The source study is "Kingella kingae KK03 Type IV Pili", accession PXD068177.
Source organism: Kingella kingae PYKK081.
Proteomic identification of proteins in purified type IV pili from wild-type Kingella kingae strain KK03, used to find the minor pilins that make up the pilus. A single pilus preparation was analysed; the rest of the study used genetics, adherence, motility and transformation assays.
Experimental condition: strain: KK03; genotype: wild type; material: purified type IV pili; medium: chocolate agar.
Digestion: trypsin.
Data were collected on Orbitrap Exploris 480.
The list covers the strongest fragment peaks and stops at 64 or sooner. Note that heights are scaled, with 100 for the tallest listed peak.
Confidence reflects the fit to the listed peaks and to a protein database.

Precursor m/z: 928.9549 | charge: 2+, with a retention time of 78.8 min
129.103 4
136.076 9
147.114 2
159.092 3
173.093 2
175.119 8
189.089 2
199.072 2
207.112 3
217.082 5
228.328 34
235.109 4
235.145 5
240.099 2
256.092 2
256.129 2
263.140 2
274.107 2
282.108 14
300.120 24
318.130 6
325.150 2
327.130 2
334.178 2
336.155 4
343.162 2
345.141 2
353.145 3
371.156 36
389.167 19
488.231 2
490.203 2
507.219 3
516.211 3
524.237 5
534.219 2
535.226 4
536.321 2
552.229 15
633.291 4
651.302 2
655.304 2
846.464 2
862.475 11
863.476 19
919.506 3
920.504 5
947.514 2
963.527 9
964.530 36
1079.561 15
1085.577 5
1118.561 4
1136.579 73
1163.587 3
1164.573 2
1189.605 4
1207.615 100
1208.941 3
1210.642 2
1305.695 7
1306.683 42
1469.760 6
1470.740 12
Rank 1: DTTAYVAGDTPTQTFLR
Reliability: high
Formula: C81H125N21O29
Monoisotopic mass: 1855.8952 Da
Precursor error: +0.0 ppm
Explained intensity: 28%
Bond coverage: 9 of 16
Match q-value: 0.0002
Species: Kingella kingae
Order not shown by the fragments: D1-T2, A7-D9, P11-Q13, T14-L16
Peak annotations:
136.076 imm. Y
175.119 y(1)
189.089 a(2)
199.072 b(2)-H2O
217.082 b(2)
300.120 b(3)-H2O
318.130 b(3)
334.178 internal AYV
336.155 internal TAY
343.162 internal VAGD
345.141 internal AGDT
371.156 b(4)-H2O
389.167 b(4)
524.237 a(5)
534.219 b(5)-H2O
536.321 y(4)
552.229 b(5)
633.291 b(6)-H2O
651.302 b(6)
862.475 y(7)
963.527 y(8)